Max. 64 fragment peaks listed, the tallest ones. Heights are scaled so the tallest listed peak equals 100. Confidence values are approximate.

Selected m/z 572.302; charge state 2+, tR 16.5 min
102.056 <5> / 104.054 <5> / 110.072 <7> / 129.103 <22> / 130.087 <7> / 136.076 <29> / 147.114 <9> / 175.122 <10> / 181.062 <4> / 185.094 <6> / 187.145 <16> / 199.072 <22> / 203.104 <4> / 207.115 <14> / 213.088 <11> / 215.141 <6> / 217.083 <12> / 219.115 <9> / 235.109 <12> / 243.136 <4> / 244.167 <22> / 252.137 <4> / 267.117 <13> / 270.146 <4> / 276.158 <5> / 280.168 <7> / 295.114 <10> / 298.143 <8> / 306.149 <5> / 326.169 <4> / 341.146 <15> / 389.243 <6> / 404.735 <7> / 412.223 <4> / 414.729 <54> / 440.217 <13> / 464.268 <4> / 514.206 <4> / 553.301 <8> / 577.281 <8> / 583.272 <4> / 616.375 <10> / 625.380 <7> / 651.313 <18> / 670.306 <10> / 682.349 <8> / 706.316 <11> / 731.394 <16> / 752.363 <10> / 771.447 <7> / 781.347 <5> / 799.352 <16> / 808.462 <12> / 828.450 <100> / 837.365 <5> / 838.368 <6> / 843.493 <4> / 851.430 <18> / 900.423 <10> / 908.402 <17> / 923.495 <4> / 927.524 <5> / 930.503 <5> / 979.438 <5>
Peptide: ESVPDQVLEK
Est. probability: 99%
Molecular formula: C49H82N12O19
Theoretical neutral mass: 1142.5819 Da
Intensity explained: 47%
Backbone bonds with an ion: 7 of 9
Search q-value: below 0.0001
Source protein: histidine kinase (DEACI_0998, A0A8S0Y274)
Protein positions: 163-172
Taxon: Acididesulfobacillus acetoxydans
Precursor neutral mass: 1142.589 Da
Order not fixed by the main ion series: E1-S2, Q6-V7
Fragment ions: a1 at 102.056, y1-18 at 129.103, y1-17 at 130.087, y1 at 147.114, b2-18 at 199.072, b2 at 217.083, y2 at 276.158, b3-18 at 298.143, internal-PDQ at 341.146, y3 at 389.243, y7^2+ at 414.729, internal-VPDQ at 440.217, y8^2+ at 464.268, internal-PDQVL at 553.301, y5 at 616.375, internal-PDQVLE at 682.349, y6 at 731.394, y7 at 828.450, b8-17 at 851.430, y8 at 927.524
Likely interfering peptide: YAAMEAEMAR, 2+, precursor 571.75. Ions: y1 at 175.122, b2 at 235.109, b3 at 306.149, y5 at 577.281, y7 at 837.365, y8 at 908.402, y9 at 979.438

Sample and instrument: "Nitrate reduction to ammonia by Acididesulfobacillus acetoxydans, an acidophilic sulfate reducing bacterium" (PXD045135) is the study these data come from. Species: Acididesulfobacillus acetoxydans. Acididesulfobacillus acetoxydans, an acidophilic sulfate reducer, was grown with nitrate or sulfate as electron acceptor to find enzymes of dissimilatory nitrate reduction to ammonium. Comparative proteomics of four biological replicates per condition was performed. Cells sonicated, proteins reduced, alkylated, captured by protein aggregation capture, trypsin digested, C8 cleanup; nanoLC EASY-nLC1000 C18 50 min gradient, Orbitrap Exploris 480 DDA, MaxQuant LFQ. Conditions of this sample: strain: DSM 29876; material: cells; medium: anoxic basal medium with glycerol and yeast extract; time: mid-exponential phase; treatment: nitrate as electron acceptor (20 mM nitrate). Proteolytic enzyme: trypsin. MS/MS on Orbitrap Exploris 480, fragmentation by HCD.